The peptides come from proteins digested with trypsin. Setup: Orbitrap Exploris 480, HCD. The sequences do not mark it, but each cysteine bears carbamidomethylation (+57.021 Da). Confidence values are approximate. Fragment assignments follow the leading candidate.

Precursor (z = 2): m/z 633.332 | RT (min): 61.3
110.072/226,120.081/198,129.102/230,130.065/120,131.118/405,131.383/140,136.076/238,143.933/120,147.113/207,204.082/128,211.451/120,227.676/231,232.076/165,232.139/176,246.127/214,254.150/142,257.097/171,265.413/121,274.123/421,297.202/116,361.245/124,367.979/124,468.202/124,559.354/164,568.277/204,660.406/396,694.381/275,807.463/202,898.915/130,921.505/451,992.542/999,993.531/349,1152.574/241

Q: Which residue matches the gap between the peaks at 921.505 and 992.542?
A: The two peaks differ by 71.037; this matches alanine (A), residue mass 71.037.

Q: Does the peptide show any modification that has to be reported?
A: No reportable modification.

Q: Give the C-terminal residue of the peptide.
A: It is lysine (K).

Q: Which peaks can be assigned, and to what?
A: 147.113 = y1 | 361.245 = y3 | 694.381 = y6 | 807.463 = y7 | 921.505 = y8 | 992.542 = y9 | 1152.574 = y10 | 274.123 = b2 | 129.102 = y1-H2O | 568.277 = y10-NH3^2 | 246.127 = a2 | 204.082 = int(CA-CO) | 232.076 = int(CA) | 120.081 = immonium F

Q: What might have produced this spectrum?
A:
* LCANLDAFTIK - 99%